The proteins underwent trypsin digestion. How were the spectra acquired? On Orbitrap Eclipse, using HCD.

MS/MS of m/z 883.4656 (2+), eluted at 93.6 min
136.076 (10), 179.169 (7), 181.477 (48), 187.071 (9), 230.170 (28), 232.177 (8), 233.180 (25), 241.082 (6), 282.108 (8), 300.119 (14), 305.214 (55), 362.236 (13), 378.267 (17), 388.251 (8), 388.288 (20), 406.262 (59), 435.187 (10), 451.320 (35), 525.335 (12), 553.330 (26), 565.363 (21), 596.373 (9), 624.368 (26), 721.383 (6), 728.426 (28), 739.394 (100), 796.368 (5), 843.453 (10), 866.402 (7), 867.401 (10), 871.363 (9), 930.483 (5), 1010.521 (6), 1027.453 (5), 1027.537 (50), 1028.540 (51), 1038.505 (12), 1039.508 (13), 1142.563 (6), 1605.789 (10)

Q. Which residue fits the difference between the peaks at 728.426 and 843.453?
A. A gap of 115.027 fits aspartate (D), residue mass 115.027.

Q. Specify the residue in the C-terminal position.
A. K (lysine).

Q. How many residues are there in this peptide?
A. 10 residues in total.

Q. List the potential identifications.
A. [+304.2071]-TFADPSDYNK[+304.2071] (99%)

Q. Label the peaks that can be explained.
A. 739.394 b4 | 406.262 b1 | 305.214 cleaved tag | 1028.540 y6 M+1 | 1027.537 y6 | 451.320 y1 | 728.426 y3 | 553.330 b2 | 624.368 b3 | 565.363 y2 | 378.267 a1 | 300.119 int DPS | 1039.508 b7 M+1 | 525.335 a2 | 1038.505 b7 | 843.453 y4 | 136.076 immonium Y | 187.071 int AD | 596.373 a3 | 282.108 int DPS-H2O | 721.383 b4-H2O | 1142.563 y7 | 930.483 y5

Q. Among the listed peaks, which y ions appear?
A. y1, y2, y3, y4, y5, y6 and y7.

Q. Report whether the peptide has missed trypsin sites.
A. Missed sites: 0.

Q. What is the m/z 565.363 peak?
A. m/z 565.363 corresponds to y2, i.e. the last 2 residues (NK), charge 1+.